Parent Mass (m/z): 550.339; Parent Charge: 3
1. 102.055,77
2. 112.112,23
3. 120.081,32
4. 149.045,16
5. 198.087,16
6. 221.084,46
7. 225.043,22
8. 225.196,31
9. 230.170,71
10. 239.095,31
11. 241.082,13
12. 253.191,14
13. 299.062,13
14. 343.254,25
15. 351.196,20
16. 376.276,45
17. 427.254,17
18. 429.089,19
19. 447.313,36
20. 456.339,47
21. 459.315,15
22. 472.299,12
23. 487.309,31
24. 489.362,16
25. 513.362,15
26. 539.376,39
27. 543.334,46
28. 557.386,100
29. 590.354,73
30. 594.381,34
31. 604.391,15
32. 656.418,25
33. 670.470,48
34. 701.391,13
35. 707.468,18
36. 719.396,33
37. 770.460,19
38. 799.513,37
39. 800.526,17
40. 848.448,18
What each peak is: y(1) (376.276), y(2) (447.313), y(3) (594.381), y(4) (707.468), b(2) (472.299), b(3) (543.334), b(4) (656.418), b(5) (770.460), immonium E (102.055), immonium F (120.081), cleaved tag (230.170)
Match: (tmt)-ELALNTALFAK(tmt) [0.98]
Cleavages seen: 8 of 10
Protein: Sorting nexin-1 (Snx1, Q99N27)
Location: 339-349
Observed mass: 1647.995 Da
Residues the ladder does not order: E1-L2, T6-A7

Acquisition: Sample species: Rattus norvegicus. Experimental condition: strain: INS-1E; material: cell lysate; medium: Krebs-Ringer bicarbonate HEPES buffer; multiplexed conditions: high glucose 16.7 mM and low glucose 2.5 mM at 5, 30 and 60 min. Enzyme used for proteolysis: trypsin. Run on LTQ Orbitrap Elite.